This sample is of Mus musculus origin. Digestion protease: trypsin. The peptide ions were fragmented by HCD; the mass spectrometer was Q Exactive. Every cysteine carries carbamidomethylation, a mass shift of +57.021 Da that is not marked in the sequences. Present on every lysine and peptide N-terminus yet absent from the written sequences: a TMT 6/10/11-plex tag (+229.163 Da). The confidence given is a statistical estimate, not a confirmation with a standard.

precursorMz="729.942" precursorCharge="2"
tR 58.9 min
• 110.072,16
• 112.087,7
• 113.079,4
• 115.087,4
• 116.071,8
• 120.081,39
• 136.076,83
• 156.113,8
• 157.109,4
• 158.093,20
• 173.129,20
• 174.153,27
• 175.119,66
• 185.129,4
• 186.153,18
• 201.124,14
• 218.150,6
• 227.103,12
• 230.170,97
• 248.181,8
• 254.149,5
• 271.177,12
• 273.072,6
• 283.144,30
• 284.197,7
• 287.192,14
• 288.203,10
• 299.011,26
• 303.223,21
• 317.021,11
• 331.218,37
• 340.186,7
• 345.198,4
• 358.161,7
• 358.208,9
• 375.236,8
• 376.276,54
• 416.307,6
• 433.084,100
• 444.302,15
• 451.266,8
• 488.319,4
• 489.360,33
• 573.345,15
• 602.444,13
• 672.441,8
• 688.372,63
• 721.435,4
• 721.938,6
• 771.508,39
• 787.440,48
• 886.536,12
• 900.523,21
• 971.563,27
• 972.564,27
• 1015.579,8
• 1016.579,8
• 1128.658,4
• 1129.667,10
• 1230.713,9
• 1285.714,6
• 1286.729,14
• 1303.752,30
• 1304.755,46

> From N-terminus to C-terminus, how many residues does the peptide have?
Peptide length = 11 residues.

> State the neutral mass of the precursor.
Neutral mass: 1457.869 Da; formula: (m/z − 1.00728) × 2.

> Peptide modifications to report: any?
None.

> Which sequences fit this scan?
TLEDVLALSLR
ID confidence: confident, 99%

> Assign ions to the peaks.
230.170 tag ion, 175.119 y1, 688.372 b4, 787.440 b5, 771.508 y7, 331.218 b1, 972.564 b7 iso1, 971.563 b7, 303.223 a1, 900.523 b6, 158.093 y1-NH3, 573.345 b3, 444.302 b2, 271.177 y2-NH3, 886.536 y8, 288.203 y2, 358.208 y3-NH3, 375.236 y3, 1016.579 y9 iso1, 672.441 y6, 1015.579 y9, 284.197 internal VLA, 112.087 R-NH3 immonium, 358.161 internal LED, 416.307 a2, 488.319 y4, 157.109 y1-H2O, 1128.658 y10